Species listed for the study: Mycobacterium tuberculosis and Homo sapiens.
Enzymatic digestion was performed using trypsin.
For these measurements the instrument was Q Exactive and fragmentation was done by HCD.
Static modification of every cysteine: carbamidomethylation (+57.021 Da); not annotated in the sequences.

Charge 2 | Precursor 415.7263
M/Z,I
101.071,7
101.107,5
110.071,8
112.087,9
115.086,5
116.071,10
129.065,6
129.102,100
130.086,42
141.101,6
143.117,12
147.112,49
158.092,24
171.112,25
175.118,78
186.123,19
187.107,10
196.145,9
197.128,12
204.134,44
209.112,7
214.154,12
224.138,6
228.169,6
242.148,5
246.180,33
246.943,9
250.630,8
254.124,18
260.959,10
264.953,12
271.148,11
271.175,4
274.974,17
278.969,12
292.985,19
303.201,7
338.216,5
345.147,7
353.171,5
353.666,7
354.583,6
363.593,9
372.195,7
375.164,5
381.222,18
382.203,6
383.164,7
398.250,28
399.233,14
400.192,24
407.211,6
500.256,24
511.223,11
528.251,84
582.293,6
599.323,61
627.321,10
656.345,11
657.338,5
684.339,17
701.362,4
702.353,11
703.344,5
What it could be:
1) NREQVGK, probability 99%
Formula: C33H59N13O12
Precursor mass error: -3.1 ppm
Backbone bonds with an ion: 5 of 6
Protein match: Mucin-5B (MUC5B, Q9HC84)
Peak identities:
147.112  y1
204.134  y2
303.201  y3
271.148  b2
400.192  b3
528.251  b4
627.321  b5
684.339  b6
129.102  y1-H2O
130.086  y1-NH3
186.123  y2-H2O
187.107  y2-NH3
254.124  b2-NH3
383.164  b3-NH3
511.223  b4-NH3
372.195  a3
500.256  a4
599.323  a5
656.345  a6
407.211  precursor-NH3++
101.071  Q immonium
101.107  K immonium
112.087  R-NH3 immonium